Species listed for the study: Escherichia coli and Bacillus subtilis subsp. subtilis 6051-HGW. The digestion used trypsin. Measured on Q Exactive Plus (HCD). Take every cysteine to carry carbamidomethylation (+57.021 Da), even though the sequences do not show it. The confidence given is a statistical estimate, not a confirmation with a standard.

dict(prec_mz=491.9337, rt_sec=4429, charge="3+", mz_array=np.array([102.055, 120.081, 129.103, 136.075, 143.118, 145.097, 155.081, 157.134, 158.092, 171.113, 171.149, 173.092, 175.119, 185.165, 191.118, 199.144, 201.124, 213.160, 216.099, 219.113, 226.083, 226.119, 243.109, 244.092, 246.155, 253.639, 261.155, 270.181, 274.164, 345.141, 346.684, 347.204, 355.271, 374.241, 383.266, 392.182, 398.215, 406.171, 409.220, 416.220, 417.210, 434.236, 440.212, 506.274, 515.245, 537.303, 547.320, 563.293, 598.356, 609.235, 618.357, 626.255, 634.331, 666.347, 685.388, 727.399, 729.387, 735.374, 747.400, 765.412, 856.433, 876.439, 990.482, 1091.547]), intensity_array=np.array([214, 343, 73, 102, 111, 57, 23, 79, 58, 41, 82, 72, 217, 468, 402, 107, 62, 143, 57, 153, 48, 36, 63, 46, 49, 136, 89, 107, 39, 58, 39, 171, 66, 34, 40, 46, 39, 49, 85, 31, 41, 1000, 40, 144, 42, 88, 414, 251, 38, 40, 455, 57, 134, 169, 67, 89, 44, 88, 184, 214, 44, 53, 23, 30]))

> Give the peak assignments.
175.119 (y1), 246.155 (y2), 347.204 (y3), 434.236 (y4), 547.320 (y5), 274.164 (y5^2), 618.357 (y6), 747.400 (y7), 876.439 (y8), 990.482 (y9), 213.160 (b2), 270.181 (b3), 383.266 (b4), 598.356 (b6), 727.399 (b7), 856.433 (b8), 158.092 (y1-NH3), 417.210 (y4-NH3), 729.387 (y7-H2O), 185.165 (a2), 355.271 (a4), 143.118 (internal IG-CO), 145.097 (internal TA-CO), 155.081 (internal TA-H2O), 171.113 (internal IG), 173.092 (internal TA), 201.124 (internal IS), 216.099 (internal TN), 226.083 (internal NE-H2O), 244.092 (internal NE), 345.141 (internal TNE), 102.055 (imm. E)

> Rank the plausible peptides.
VIGITNEEAISTAR
Confidence: firm, 99%
Apparently also in the isolation window: NQYYGITAGPAYR/3 at m/z 491.91, with 243.109 (b2), 406.171 (b3), 409.220 (y3), 506.274 (y4), 563.293 (y5), 626.255 (b5), 634.331 (y6), 735.374 (y7)